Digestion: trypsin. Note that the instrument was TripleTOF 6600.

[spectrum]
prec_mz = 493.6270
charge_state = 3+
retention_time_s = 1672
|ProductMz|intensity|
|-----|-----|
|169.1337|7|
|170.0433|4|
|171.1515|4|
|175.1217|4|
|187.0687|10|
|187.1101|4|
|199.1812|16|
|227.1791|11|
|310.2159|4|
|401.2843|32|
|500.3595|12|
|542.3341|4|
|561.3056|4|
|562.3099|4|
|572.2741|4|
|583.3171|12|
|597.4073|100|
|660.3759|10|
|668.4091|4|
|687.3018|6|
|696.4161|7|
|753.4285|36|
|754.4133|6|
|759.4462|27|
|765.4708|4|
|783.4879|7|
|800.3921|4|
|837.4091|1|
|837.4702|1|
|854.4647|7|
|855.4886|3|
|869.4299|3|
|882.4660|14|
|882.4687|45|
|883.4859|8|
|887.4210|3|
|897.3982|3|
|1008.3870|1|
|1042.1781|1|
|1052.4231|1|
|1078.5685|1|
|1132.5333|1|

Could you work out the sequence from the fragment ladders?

The uncharged mass of the precursor at m/z 493.6270 (3+) is 1477.859 Da.

The y ladder begins at 19.018 (water plus a proton) and is read from the C-terminus:
y1 175.1217: +156.1039 = R
y3 401.2843: +226.1626 = a mass that would fit L/I + L/I
y4 500.3595: +99.0752 = V
y5 597.4073: +97.0478 = P
y? 783.4879: +186.0806 = a gap (could be W, or A + D, or E + G, or S + V, in either order)
Interval from the last y ion to the full peptide (MH+): 695.38 = a gap (residues unknown)

b fragments, read from the N-terminus, starting with one proton (1.007):
b? 583.3171: +582.3098 = a gap (residues unknown)
b? 696.4161: +113.0990 = L/I
b? 753.4285: +57.0124 = G
b? 882.4687: +129.0402 = E

That gives <582.3098>LGEPV<226.1626>R; these steps do not settle the rest. Leu and Ile weigh the same, so both are written L.

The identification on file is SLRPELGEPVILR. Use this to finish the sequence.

SLRPE accounts for the 582.3098 gap (calc. 582.313).
IL accounts for the 226.1626 gap (calc. 226.168).
Calculated mass 1477.862 Da; observed 1477.859 Da.

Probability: 0.99
Fragment ions:
175.1217 y1+
310.2159 internal-PVI
401.2843 y3+
500.3595 y4+
583.3171 b5+
597.4073 y5+
668.4091 a6+
696.4161 b6+
753.4285 b7+
765.4708 y7-H2O+
783.4879 y7+
882.4687 b8+
1078.5685 b10+